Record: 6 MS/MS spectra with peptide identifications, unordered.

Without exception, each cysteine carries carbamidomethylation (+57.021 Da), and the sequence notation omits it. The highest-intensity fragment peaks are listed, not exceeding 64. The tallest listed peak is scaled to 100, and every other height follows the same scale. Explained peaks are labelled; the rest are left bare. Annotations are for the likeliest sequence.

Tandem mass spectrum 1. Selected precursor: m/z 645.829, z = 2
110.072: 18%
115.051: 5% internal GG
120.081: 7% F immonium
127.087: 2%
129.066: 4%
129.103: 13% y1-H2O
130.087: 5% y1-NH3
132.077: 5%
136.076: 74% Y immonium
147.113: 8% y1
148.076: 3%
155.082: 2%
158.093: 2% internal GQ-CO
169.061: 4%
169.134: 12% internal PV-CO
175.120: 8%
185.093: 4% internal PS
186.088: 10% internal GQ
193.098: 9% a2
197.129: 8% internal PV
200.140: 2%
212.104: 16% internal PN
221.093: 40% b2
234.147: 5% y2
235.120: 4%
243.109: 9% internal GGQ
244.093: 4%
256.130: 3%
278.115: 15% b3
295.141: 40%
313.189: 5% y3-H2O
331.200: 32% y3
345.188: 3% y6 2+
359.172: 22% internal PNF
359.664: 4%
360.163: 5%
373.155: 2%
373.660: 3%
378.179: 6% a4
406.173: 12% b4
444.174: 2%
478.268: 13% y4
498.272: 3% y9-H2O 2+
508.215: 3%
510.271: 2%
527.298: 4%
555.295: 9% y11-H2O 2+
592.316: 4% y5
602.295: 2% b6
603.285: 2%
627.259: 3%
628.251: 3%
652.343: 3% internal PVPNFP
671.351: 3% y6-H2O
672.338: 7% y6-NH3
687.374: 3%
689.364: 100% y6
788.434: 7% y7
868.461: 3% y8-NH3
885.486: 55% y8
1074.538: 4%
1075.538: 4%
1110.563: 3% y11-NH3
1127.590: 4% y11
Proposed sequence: YGGQPVPNFPSK
Confidence: near certain, 99%

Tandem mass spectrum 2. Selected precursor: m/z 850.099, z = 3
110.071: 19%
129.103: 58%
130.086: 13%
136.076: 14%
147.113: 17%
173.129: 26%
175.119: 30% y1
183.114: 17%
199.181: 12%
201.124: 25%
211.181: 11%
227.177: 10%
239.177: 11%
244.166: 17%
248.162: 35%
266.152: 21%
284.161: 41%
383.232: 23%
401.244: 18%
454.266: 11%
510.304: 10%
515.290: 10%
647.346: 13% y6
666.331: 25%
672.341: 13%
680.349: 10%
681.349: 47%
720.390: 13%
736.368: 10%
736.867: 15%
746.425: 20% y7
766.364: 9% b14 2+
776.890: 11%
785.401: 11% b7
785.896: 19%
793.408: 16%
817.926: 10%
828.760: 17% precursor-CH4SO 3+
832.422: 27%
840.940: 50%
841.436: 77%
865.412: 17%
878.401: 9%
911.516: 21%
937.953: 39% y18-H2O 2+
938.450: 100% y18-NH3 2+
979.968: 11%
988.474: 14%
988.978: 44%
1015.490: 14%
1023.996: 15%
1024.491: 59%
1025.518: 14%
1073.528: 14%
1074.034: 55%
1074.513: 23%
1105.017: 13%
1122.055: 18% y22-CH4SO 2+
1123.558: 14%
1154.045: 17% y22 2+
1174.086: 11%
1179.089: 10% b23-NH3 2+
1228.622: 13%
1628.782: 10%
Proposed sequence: KLVEGEEGRM(+15.99)DSPSATVVSAVQSR
Confidence: very likely, 90%

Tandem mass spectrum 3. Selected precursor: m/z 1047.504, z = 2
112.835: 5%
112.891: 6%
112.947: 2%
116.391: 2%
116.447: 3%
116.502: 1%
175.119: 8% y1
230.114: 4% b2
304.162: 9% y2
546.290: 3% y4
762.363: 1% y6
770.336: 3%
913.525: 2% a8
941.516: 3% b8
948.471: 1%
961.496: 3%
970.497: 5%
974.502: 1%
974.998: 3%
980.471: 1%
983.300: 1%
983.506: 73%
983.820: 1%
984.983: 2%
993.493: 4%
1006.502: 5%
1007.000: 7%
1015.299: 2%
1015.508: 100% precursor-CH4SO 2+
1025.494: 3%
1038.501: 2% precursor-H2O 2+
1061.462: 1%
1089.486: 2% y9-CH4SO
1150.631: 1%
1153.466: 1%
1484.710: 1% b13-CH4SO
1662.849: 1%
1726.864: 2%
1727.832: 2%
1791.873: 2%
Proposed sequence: TQINSQLRPM(+15.99)M(+15.99)SELEER
Confidence: very likely, 90%

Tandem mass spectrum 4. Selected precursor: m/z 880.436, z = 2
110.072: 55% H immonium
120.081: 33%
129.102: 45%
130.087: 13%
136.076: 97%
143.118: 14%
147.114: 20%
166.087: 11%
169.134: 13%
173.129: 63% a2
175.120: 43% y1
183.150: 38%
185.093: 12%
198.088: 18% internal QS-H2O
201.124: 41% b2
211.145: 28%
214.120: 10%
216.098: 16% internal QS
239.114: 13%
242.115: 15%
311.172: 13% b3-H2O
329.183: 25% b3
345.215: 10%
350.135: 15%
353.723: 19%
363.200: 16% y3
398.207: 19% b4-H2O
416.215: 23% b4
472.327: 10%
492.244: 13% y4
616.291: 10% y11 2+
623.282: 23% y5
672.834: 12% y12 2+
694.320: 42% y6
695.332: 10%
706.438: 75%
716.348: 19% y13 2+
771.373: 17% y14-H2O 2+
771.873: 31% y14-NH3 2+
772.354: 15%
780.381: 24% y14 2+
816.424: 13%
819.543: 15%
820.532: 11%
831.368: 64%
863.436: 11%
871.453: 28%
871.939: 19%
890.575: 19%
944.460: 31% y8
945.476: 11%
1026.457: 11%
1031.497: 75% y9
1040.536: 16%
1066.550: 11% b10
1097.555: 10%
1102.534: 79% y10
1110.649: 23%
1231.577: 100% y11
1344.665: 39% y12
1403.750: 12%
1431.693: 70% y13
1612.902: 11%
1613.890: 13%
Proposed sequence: SLQSLEASLHAMESTR
Confidence: near certain, 99%

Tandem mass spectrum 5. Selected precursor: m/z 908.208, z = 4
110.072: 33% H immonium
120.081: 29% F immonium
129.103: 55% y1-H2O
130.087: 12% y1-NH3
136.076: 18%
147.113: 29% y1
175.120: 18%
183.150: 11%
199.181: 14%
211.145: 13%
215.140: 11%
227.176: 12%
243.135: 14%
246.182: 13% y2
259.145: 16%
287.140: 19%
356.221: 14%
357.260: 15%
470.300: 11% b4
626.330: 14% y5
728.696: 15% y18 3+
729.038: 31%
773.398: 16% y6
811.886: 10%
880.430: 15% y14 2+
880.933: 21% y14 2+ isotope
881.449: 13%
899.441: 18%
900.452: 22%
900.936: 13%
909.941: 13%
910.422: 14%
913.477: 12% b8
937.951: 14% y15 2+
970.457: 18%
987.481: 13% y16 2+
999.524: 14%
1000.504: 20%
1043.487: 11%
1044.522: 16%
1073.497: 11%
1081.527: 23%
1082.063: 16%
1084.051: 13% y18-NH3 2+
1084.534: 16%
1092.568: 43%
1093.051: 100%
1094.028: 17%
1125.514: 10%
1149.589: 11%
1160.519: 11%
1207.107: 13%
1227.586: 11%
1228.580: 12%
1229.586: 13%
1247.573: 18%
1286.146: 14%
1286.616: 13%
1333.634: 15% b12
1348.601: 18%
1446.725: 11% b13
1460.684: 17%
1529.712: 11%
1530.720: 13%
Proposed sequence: LDKLNNQSFGTDLPLVDHQVEEHNIFHNEVK
Confidence: very likely, 90%

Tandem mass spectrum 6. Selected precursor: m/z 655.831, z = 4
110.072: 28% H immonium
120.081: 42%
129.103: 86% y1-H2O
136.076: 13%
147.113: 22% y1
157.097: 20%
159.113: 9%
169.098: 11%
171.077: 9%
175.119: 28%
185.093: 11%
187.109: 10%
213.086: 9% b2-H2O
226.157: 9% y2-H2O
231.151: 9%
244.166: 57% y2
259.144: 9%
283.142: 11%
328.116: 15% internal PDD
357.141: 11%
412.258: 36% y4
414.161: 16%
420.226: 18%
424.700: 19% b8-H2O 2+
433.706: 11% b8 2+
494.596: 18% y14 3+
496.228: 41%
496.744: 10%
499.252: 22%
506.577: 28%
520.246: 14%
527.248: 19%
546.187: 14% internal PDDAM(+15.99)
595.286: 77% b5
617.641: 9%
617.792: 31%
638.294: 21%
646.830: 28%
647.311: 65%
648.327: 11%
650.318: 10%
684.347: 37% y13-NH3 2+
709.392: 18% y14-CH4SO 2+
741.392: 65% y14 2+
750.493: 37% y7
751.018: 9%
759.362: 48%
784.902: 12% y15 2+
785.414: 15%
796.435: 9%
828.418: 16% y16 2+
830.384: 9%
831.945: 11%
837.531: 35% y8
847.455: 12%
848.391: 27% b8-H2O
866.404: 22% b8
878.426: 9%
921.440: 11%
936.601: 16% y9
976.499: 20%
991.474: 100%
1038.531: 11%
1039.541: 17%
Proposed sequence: TEHQVPSSVSSPDDAM(+15.99)VSPLKPAPK
Confidence: very likely, 90%

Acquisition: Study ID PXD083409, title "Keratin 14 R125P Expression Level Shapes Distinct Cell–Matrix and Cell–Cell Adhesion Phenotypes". Sample source (organism): Homo sapiens. Cells grown 72 h, crosslinked with DTBP, lysed in RIPA, cell bodies washed off, adhesion complexes scraped, acetone-precipitated, in-gel trypsin digested; nanoLC-MS/MS (UltiMate 3000, Q Exactive HF, 60 min gradient), Mascot/Scaffold spectral counting. The sample: material: integrin adhesion complexes from keratinocytes; time: 72 h culture; extract: DTBP-crosslinked integrin adhesion complex isolation, in-gel trypsin digestion. Enzyme: trypsin. Data were collected on Q Exactive HF.